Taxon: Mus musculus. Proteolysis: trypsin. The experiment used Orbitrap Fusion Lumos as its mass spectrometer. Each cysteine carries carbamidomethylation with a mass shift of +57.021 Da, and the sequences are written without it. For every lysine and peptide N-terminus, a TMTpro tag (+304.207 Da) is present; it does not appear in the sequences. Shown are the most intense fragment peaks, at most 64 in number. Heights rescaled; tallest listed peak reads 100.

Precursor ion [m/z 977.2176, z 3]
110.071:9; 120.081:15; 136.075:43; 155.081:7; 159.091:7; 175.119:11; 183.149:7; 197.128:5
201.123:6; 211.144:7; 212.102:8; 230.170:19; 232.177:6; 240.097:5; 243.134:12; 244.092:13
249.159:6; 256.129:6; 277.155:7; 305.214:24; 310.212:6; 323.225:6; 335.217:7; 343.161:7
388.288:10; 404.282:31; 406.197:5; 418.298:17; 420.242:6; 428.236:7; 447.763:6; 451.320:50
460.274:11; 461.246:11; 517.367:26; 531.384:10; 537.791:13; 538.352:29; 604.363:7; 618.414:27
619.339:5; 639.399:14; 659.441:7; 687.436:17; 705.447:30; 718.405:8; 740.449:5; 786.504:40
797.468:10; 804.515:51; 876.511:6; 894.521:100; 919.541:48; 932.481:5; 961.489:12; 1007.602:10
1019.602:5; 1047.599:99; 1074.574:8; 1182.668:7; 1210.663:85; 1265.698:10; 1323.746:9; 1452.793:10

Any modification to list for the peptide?
No modification to report.

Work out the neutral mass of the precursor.
The value is 2928.631 Da, the product of (m/z − 1.00728) and 3.

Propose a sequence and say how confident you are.
VLTSVDQYLELVGNSLPGTTSK [confident]

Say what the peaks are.
y1 451.32, y2 538.35, y3 639.40, y4 740.45, y5 797.47, y6 894.52, y6^2+ 447.76, y7 1007.60, y10 1265.70, b1 404.28, b2 517.37, b3 618.41, b4 705.45, b5 804.52, b6 919.54, b7 1047.60, b8 1210.66, b9 1323.75, b10 1452.79, y6-18 876.51, b4-18 687.44, b5-18 786.50, a7 1019.60, a8 1182.67, internal PG 155.08, internal LP-28 183.15, internal SL 201.12, internal LP 211.14, internal LE 243.13, internal DQ 244.09, internal YL-28 249.16, internal PGT 256.13, internal YL 277.16, internal VDQ 343.16, internal YLE 406.20, Imm-Y 136.08, whole tag 305.21

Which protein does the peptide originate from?
Protein Niban 2 (Niban2, Q8R1F1), residues 124 to 145.